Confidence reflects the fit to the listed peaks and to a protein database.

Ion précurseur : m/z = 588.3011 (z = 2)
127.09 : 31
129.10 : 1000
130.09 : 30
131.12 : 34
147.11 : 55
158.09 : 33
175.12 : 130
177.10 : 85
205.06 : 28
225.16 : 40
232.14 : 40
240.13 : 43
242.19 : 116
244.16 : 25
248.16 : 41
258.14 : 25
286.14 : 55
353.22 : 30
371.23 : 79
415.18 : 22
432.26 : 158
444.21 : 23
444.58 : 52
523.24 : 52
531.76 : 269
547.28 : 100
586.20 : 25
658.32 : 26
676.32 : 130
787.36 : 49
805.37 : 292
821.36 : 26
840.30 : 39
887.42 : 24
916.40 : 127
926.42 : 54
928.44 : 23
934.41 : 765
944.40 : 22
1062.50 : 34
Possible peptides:
1. LKEEEN[Deamidated]TVGR (99%)
Formula: C48H82N14O20
Matched intensity: 60%
Bond coverage: 8 of 9
Protein: Fructosamine-3-kinase (FN3K, Q9H479)
Residues: 121-130
Observed mass: 1174.588 Da
Order not fixed by the main ion series: T7-V8
Matched peaks: y1 (175.12), y2 (232.14), y4 (432.26), y5 (547.28), y6 (676.32), y7 (805.37), y8 (934.41), y9 (1062.50), y9 2+ (531.76), b2 (242.19), b3 (371.23), y1-NH3 (158.09), y6-H2O (658.32), y7-H2O (787.36), y8-H2O (916.40), y9-NH3 2+ (523.24), b2-NH3 (225.16), b3-H2O (353.22), internal-KE-H2O (240.13), internal-KE (258.14)

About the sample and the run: The sample under study is from Homo sapiens. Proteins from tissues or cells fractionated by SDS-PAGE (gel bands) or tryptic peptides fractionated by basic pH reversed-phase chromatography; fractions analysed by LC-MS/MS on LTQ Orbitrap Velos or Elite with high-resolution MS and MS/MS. The sample: clinical group: histologically normal; time: adult; material: heart; extract: basic reversed-phase peptide fractionation; method: basic reversed-phase fractionation, LTQ Orbitrap Elite; fraction: 20. Protein digestion was performed with trypsin. Frag. method: HCD.